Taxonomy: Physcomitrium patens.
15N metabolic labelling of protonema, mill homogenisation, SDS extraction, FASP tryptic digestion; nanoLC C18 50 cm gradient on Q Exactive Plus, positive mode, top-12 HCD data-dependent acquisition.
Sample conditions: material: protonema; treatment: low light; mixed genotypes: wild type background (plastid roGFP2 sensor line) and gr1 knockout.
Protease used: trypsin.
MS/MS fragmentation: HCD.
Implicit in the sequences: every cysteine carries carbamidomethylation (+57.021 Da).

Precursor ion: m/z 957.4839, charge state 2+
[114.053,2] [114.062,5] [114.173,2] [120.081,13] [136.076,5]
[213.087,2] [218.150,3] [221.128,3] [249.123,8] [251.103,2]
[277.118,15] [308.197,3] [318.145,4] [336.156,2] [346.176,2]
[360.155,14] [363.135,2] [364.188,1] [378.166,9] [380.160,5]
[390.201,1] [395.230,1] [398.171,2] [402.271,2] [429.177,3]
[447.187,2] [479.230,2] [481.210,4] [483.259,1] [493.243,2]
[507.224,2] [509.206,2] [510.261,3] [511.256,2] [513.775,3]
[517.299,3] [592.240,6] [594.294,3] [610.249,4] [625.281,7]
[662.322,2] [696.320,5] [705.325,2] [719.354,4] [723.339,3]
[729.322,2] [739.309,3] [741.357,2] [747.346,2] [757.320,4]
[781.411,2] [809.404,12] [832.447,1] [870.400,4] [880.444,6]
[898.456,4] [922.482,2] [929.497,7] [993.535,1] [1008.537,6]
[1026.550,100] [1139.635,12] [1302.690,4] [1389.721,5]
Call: FETFSYLPPLSDDAIAK 0.99
Precursor mass error: +3.9 ppm; Share of listed intensity explained: 72%; Backbone bonds with an ion: 12 of 16; Observed mass: 1912.953 Da
What each peak is:
- immonium F, 120.081
- immonium Y, 136.076
- y(2), 218.150
- a(2), 249.123
- internal SY, 251.103
- b(2), 277.118
- internal LPP, 308.197
- internal TFS-H2O, 318.145
- internal TFS, 336.156
- internal SYL-H2O, 346.176
- b(3)-H2O, 360.155
- internal SYL, 364.188
- b(3), 378.166
- internal FSY-H2O, 380.160
- internal PPLS, 395.230
- internal FSY, 398.171
- y(4), 402.271
- b(4)-H2O, 507.224
- internal FSYL, 511.256
- y(10)^2+, 513.775
- y(5), 517.299
- internal PPLSDD, 625.281
- y(7), 719.354
- b(6)-H2O, 757.320
- y(8), 832.447
- b(7)-H2O, 870.400
- y(9), 929.497
- y(10)-H2O, 1008.537
- y(10), 1026.550
- y(11), 1139.635
- y(12), 1302.690
- y(13), 1389.721